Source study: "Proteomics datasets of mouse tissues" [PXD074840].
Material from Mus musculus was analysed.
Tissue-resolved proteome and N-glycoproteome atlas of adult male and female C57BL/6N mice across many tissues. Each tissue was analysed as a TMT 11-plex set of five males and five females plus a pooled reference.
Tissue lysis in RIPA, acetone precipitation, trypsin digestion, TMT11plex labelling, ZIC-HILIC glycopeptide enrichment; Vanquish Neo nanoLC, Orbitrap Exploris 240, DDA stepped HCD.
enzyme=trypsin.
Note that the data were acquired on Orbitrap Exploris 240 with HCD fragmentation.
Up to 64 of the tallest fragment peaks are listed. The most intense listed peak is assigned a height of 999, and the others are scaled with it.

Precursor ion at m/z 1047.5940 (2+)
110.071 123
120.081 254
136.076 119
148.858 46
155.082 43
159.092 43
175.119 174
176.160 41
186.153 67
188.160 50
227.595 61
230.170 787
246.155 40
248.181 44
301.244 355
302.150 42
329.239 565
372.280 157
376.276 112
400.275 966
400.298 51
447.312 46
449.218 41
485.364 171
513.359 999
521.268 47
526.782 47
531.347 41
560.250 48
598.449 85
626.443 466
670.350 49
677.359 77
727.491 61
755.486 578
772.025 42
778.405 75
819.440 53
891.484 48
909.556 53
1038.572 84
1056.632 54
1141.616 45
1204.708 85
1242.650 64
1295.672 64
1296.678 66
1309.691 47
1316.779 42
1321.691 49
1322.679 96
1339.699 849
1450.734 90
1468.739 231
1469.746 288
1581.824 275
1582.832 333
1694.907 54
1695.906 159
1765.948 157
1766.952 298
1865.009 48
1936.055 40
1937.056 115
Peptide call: [+229.1629]-VAIIEPGFFLTGVTSSAR
How sure: 99%
Competing matches: none
Mods: a TMT 6/10/11-plex tag on the N-terminus | Share of listed intensity explained: 83% | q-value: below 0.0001 | Observed mass: 2093.173 Da
Interpreted peaks: immonium F (120.081); int. PG (155.082); y1 (175.119); cleaved tag (230.170); y2 (246.155); a1 (301.244); int. PGF (302.150); b1 (329.239); a2 (372.280); b2 (400.275); int. PGFF (449.218); a3 (485.364); b3 (513.359); y5 (521.268); a4 (598.449); b4 (626.443); y13²⁺ (670.350); y7 (677.359); a5 (727.491); b5 (755.486); y8 (778.405); y9 (891.484); b7 (909.556); b8 (1056.632); y12 (1242.650); b10 (1316.779); y13-H2O (1321.691); y13-NH3 (1322.679); y13 (1339.699); y14-H2O (1450.734); y14 (1468.739); y14 M+1 (1469.746); y15 (1581.824); y15 M+1 (1582.832); y16 (1694.907); y17 (1765.948); y17 M+1 (1766.952)